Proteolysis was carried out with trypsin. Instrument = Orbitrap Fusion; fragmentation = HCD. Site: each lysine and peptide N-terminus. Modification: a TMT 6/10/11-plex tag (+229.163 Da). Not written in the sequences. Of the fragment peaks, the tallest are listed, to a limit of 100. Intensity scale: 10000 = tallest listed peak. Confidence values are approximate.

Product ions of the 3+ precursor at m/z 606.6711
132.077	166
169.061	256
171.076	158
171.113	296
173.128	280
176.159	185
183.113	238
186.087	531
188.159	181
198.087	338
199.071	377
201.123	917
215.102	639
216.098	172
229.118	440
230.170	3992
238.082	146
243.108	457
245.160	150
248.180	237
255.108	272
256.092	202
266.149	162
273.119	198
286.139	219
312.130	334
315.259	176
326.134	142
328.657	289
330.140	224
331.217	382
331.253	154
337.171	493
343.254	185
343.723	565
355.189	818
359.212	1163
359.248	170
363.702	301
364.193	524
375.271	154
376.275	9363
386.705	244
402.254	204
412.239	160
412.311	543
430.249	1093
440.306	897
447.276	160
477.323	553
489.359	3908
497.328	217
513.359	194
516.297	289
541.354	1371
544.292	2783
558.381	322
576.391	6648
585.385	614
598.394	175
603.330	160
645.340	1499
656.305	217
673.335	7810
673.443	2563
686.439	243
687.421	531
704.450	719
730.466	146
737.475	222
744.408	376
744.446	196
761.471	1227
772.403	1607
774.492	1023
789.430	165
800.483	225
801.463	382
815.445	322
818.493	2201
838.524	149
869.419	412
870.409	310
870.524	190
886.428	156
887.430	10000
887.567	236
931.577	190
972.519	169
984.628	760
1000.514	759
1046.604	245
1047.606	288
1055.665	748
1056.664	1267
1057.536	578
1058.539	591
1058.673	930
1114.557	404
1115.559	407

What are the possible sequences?
#1 EANEVDLGGQSIK (0.99)

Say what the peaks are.
int LG (171.113) | int SI-CO (173.128) | int SI-H2O (183.113) | int AN (186.087) | int QS-H2O (198.087) | int SI (201.123) | int VD (215.102) | int QS (216.098) | int EV (229.118) | tag ion (230.170) | int GGQ (243.108) | int GQS-H2O (255.108) | int GQS (273.119) | int DLG (286.139) | int GGQS (330.140) | a1+ (331.217) | y4-H2O++ (343.723) | b1+ (359.212) | y1-NH3+ (359.248) | y1+ (376.275) | a2+ (402.254) | b2-H2O+ (412.239) | b2+ (430.249) | y2+ (489.359) | a3+ (516.297) | b3+ (544.292) | y3-H2O+ (558.381) | y3+ (576.391) | a4+ (645.340) | b4-NH3+ (656.305) | b4+ (673.335) | y4-H2O+ (686.439) | y4-NH3+ (687.421) | y4+ (704.450) | a5+ (744.408) | y5-NH3+ (744.446) | y5+ (761.471) | b5+ (772.403) | y6-H2O+ (800.483) | y6-NH3+ (801.463) | y6+ (818.493) | b6-H2O+ (869.419) | b6-NH3+ (870.409) | b6+ (887.430) | y7+ (931.577) | a7+ (972.519) | b7+ (1000.514) | y8+ (1046.604) | y8+ M+1 (1047.606) | b8+ (1057.536) | b8+ M+1 (1058.539) | b9+ (1114.557) | b9+ M+1 (1115.559)

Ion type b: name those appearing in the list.
b1, b2, b3, b4, b5, b6, b7, b8 and b9.

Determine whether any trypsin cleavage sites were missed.
It has none.

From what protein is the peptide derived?
Ankyrin 2, isoform U (Ank2, M9MRX4), residues 13030 to 13042.

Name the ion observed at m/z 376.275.
The ion observed at m/z 376.275 is y1+. It represents the last residue (K), charge 1+.